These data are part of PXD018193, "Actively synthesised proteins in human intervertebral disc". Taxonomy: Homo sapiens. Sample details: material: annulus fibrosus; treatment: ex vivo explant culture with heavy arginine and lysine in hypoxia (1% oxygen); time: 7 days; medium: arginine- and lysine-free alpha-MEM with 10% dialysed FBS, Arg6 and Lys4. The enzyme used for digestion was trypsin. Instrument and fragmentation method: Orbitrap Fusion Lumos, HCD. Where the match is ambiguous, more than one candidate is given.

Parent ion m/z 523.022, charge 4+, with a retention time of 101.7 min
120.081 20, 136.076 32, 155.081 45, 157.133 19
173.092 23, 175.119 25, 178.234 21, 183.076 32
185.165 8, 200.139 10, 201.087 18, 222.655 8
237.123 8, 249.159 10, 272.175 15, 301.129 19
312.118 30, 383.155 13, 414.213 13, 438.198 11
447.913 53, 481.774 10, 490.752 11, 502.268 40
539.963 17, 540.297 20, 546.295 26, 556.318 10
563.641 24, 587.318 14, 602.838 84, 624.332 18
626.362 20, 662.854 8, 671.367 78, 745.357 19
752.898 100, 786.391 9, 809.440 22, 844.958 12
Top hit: EAEAAIYHLQ[Deamidated]LFEELRR - very high, 98%
Mods: deamidation on Q10
Chemical formula: C94H145N25O29
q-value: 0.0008
Species: Homo sapiens
Observed mass: 2088.059 Da
Residues whose order the peaks leave open: E1-A2, L11-E14, L15-R16
Assigned peaks: 120.08 = imm(F); 136.08 = imm(Y); 173.09 = a2; 175.12 = y1; 183.08 = b2-H2O; 201.09 = b2; 222.66 = y3++; 301.13 = int YH; 312.12 = b3-H2O; 383.16 = b4-H2O; 414.21 = int IYH; 447.91 = y10+++; 481.77 = y7++; 502.27 = y11+++; 539.96 = y12+++; 540.30 = y12+++ isotope; 546.30 = y8++; 556.32 = y4-NH3; 563.64 = y13+++; 587.32 = y14+++; 602.84 = y9++; 662.85 = y10-NH3++; 671.37 = y10++; 752.90 = y11++; 809.44 = y12++; 844.96 = y13++